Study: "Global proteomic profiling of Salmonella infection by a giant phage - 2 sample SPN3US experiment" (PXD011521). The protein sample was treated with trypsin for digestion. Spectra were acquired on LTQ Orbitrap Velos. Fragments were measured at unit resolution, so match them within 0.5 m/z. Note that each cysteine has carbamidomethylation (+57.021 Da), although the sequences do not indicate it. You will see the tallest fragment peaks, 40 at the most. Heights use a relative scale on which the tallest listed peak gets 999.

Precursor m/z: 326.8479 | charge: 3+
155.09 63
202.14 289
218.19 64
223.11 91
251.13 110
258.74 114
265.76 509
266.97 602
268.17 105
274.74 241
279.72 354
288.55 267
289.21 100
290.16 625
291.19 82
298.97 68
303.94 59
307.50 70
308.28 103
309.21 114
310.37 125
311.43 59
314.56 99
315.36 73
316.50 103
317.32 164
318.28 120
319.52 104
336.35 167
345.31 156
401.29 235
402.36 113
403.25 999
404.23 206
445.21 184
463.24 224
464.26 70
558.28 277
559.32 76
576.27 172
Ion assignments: y3++ = 202.14 | b4-H2O++ = 223.11 | y4++ = 258.74 | b2+ = 266.97 | b5-H2O++ = 279.72 | y2+ = 290.16 | y5++ = 308.28 | b6++ = 345.31 | y3+ = 403.25 | y3+ isotope = 404.23 | b4-H2O+ = 445.21 | b4+ = 463.24 | b4+ isotope = 464.26 | b5-H2O+ = 558.28 | b5-H2O+ isotope = 559.32 | b5+ = 576.27
Hits:
  EHPVLLN(deam)R | 0.99
Molecular formula: C43H71N13O13 | Calculated monoisotopic mass: 977.5294 Da | Precursor mass error: -7.7 ppm | Matched intensity: 59% | Backbone bonds with an ion: 5 of 7 | Residues whose order the peaks leave open: E1-H2, N7-R8